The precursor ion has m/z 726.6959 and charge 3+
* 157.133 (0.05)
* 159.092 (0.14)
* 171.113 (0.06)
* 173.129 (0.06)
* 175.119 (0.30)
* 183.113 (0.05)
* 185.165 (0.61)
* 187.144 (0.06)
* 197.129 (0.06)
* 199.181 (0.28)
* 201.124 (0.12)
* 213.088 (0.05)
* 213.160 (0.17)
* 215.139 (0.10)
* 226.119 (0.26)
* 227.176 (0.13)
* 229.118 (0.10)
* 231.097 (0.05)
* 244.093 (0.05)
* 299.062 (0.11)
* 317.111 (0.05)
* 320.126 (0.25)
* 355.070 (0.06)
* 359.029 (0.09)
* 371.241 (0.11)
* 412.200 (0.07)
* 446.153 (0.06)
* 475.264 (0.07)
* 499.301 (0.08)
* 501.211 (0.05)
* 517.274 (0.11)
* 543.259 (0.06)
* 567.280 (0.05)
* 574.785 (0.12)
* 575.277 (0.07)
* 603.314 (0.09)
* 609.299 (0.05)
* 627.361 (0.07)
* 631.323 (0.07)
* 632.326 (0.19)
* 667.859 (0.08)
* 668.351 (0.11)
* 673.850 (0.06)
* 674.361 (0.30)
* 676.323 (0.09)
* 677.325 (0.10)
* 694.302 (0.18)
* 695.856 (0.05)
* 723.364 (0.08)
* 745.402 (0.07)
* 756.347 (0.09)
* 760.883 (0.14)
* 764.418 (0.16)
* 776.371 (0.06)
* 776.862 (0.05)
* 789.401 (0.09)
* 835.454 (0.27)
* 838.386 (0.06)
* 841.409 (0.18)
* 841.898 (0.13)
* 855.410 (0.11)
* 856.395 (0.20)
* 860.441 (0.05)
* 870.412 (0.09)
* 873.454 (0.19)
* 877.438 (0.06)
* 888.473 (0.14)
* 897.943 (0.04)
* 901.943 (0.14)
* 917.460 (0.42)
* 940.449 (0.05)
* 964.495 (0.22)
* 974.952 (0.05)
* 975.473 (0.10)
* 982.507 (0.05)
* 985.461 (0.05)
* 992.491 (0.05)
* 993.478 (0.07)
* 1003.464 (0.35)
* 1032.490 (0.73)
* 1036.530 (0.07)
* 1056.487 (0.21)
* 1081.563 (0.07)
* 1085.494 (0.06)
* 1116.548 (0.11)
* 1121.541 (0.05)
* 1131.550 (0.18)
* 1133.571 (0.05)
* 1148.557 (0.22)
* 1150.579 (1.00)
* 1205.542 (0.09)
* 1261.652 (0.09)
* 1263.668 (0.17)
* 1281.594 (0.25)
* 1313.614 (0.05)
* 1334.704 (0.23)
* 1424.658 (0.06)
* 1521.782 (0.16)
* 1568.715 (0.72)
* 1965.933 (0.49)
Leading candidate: VLSDNEWAIWEAHQQPVR, firm
Modifications: none
Chemical formula: C98H144N28O29
Monoisotopic mass: 2177.0654 Da
Backbone bonds with an ion: 12 of 17
Taxon: Enterobacter cloacae
Fragment ions: 1150.579: y(9) | 185.165: a(2) | 1965.933: y(16) | 175.119: y(1) | 835.454: y(7) | 1334.704: y(11) | 964.495: y(8) | 632.326: y(10)++ | 1263.668: y(10) | 213.160: b(2) | 764.418: y(6) | 760.883: y(12)++ | 159.092: immonium W | 371.241: y(3) | 667.859: y(11)++ | 499.301: y(4) | 627.361: y(5) | 993.478: b(17)-H2O++ | 776.371: b(13)++ | 446.153: int. SDNE | 974.952: y(16)-NH3++ | 501.211: int. NEWA | 317.111: int. SDN | 1133.571: y(9)-NH3 | 567.280: y(9)-NH3++

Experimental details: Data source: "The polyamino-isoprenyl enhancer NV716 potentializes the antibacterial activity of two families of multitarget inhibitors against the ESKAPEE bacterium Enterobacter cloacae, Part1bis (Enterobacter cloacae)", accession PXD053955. Organism(s): Enterobacter cloacae. Recorded for this sample: strain: ATCC 23355; material: cell lysate; extract: streptavidin enrichment of click-labelled proteins. Cleavage enzyme: trypsin. Instrument used: Q Exactive Plus. Multiply charged fragments may be listed at their singly charged m/z, since the data were charge-deconvoluted.